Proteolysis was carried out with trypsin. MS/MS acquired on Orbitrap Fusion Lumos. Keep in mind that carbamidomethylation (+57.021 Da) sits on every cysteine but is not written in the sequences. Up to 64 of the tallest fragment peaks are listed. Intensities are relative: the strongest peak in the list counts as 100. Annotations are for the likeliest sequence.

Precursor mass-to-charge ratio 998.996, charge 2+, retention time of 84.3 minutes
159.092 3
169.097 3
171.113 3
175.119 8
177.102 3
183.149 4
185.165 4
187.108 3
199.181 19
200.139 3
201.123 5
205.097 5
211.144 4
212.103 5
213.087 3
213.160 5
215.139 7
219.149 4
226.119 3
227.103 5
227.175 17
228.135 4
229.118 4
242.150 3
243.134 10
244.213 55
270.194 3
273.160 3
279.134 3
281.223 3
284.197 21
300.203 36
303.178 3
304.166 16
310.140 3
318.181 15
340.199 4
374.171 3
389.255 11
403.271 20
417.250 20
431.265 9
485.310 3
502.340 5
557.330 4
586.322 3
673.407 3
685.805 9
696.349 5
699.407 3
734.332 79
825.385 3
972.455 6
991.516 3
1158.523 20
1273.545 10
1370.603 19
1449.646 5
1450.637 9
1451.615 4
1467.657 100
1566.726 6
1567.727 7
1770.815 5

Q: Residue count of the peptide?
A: A total of 17 residues.

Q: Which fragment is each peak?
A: 171.11 = int(IG), 175.12 = y1, 177.10 = int(GF-CO), 199.18 = a2, 205.10 = int(GF), 213.09 = int(PD), 215.14 = int(EL-CO), 227.18 = b2, 243.13 = int(EL), 284.20 = b3, 304.17 = int(GFV), 310.14 = int(PPD), 318.18 = int(IGF), 403.27 = a4, 417.25 = int(IGFV), 431.27 = b4, 685.81 = y11++, 696.35 = y5, 734.33 = y12++, 825.39 = y6, 972.46 = y7, 1158.52 = y9, 1273.55 = y10, 1370.60 = y11, 1449.65 = y12-H2O, 1450.64 = y12-NH3, 1467.66 = y12, 1566.73 = y13, 1567.73 = y13 M+1, 1770.82 = y15

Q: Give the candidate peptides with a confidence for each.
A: IIGFVPPDGEFELMNYR
Match probability: 99%
Alternatives: none in contention

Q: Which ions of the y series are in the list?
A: y1, y5, y6, y7, y9, y10, y11, y12, y13 and y15.

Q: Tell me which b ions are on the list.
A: b2, b3 and b4.

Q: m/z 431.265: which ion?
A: At m/z 431.265: b4, corresponding to the first 4 residues (IIGF), charge 1+.

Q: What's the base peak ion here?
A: The ion observed at m/z 1467.657 is y12. It represents the last 12 residues (PPDGEFELMNYR), charge 1+.